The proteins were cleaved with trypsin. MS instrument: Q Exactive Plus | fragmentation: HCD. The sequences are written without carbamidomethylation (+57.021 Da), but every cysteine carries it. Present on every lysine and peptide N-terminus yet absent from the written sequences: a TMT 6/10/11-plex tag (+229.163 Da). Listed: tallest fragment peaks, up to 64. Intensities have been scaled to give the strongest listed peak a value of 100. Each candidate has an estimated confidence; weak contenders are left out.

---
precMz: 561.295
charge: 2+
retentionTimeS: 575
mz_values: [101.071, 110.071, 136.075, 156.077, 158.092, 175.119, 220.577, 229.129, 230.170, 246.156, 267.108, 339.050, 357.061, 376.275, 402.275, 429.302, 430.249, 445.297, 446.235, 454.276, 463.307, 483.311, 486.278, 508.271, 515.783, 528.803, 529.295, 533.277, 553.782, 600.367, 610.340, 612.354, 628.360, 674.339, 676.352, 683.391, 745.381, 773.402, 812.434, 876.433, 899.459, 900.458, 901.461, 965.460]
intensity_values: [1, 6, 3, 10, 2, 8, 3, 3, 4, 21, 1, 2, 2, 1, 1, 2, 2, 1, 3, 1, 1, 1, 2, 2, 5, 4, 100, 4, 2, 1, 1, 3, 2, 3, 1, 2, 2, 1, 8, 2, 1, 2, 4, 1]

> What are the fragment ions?
158.092 y1-NH3+, 175.119 y1+, 229.129 y2-NH3+, 230.170 intact tag, 246.156 y2+, 446.235 y4+, 483.311 b3-CH4SO+, 529.295 b3-H2O+, 612.354 b4-CH4SO+, 674.339 y6+, 676.352 b4+, 683.391 b5-CH4SO+, 745.381 y7+, 812.434 b6-CH4SO+, 876.433 b6+

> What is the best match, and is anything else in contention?
  M(ox)AVEAEAR [99%]